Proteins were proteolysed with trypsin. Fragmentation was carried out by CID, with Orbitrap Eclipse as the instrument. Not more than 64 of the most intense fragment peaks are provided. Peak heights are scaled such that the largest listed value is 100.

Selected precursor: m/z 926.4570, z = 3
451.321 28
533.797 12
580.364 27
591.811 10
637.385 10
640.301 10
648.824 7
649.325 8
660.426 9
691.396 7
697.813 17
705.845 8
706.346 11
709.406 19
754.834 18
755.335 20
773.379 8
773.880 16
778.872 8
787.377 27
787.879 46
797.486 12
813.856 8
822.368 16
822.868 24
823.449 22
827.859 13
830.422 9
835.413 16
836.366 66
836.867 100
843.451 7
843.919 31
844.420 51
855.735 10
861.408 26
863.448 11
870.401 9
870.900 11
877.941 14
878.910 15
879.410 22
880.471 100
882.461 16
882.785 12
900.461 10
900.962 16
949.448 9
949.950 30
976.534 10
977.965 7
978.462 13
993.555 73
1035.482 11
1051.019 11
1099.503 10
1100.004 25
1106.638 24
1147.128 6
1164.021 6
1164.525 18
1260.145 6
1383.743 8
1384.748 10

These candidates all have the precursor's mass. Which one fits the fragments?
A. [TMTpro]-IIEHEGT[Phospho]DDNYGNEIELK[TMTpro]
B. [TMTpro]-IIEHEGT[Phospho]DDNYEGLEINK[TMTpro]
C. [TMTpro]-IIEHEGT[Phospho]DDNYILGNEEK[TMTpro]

The answer is C. Matching b and y ions: 10 for A, 10 for B and 18 for C.

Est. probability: 99%
Assigned peaks:
m/z 880.471: y5
m/z 836.867: b11^2 isotope
m/z 993.555: y6
m/z 836.366: b11^2
m/z 844.420: b12-H3PO4^2 isotope
m/z 787.879: b11-H3PO4^2 isotope
m/z 843.919: b12-H3PO4^2
m/z 451.321: y1
m/z 787.377: b11-H3PO4^2
m/z 580.364: y2
m/z 1100.004: b16^2 isotope
m/z 1106.638: y7
m/z 823.449: y4
m/z 755.335: b10^2 isotope
m/z 709.406: y3
m/z 754.834: b10^2
m/z 697.813: b9^2
m/z 900.962: b13-H3PO4^2 isotope
m/z 827.859: b11-NH3^2
m/z 978.462: b14^2 isotope
m/z 533.797: b7-H3PO4^2
m/z 797.486: b4
m/z 863.448: y5-NH3
m/z 706.346: b10-H3PO4^2 isotope
m/z 976.534: y6-NH3
m/z 640.301: b8^2
m/z 1099.503: b16^2
m/z 900.461: b13-H3PO4^2
m/z 1384.748: y9 isotope
m/z 949.448: b13^2
m/z 660.426: b3
m/z 1383.743: y9
m/z 649.325: b9-H3PO4^2 isotope
m/z 705.845: b10-H3PO4^2
m/z 691.396: y3-H2O
m/z 648.824: b9-H3PO4^2
m/z 977.965: b14^2
m/z 1164.021: b17^2